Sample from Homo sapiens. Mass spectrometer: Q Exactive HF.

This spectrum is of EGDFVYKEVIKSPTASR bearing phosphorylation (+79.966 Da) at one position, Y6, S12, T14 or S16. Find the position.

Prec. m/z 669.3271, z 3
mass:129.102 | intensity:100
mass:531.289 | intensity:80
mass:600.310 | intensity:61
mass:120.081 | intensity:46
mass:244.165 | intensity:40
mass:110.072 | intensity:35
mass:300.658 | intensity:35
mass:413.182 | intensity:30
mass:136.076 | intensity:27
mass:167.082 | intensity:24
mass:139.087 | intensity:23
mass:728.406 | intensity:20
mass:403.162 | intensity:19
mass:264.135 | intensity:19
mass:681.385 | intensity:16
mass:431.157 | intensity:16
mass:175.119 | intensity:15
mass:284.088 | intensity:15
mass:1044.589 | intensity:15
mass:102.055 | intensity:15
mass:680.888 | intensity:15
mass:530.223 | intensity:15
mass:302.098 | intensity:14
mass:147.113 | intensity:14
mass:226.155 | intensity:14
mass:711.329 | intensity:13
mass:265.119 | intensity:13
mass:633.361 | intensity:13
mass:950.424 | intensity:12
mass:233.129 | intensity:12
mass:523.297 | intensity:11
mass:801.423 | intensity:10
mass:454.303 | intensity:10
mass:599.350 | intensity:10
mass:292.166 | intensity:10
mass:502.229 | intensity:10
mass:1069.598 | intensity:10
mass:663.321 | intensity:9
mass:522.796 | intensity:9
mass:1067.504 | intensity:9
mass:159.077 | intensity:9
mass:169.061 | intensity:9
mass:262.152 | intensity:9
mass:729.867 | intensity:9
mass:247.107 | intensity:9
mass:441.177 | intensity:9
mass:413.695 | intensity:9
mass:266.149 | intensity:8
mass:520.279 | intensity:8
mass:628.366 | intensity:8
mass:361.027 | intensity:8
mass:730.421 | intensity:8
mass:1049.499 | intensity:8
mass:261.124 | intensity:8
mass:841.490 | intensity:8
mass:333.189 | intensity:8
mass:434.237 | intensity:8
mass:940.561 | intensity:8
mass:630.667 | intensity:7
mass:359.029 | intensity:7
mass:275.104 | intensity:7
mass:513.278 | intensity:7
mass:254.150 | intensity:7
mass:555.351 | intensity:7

S12 fits y5²⁺ at 266.149, y4 at 434.237 and y5 at 531.289; the alternative, T14, fails to. Ion(s) y2 at 262.152, y5²⁺ at 266.149 and y5 at 531.289: match for S12, no match for S16. y7²⁺ at 413.695 and b9 at 1067.504 can be matched with the modification on S12, but not with it on Y6. Site = S12; peptide = EGDFVYKEVIKS(+79.97)PTASR.

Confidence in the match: secure, 99%
Fragment assignments:
531.29: y5
600.31: y6-H3PO4
120.08: immonium F
300.66: y6-H3PO4²⁺
136.08: immonium Y
728.41: y7-H3PO4
681.39: y12-H3PO4²⁺+i
431.16: b4-H2O
175.12: y1
284.09: b3-H2O
102.06: a1
680.89: y12-H3PO4²⁺
530.22: b5-H2O
302.10: b3
950.42: b8-H2O
599.35: y11-H3PO4²⁺
292.17: internal-YK
1069.60: y10-H3PO4
663.32: precursor-H2O³⁺
1067.50: b9
159.08: a2
169.06: b2-H2O
262.15: y2
729.87: y12²⁺
413.70: y7²⁺
266.15: y5²⁺
520.28: internal-VYKE
730.42: y13-H3PO4²⁺
1049.50: b9-H2O
841.49: y8-H3PO4
333.19: y3
434.24: y4
940.56: y9-H3PO4
513.28: y5-H2O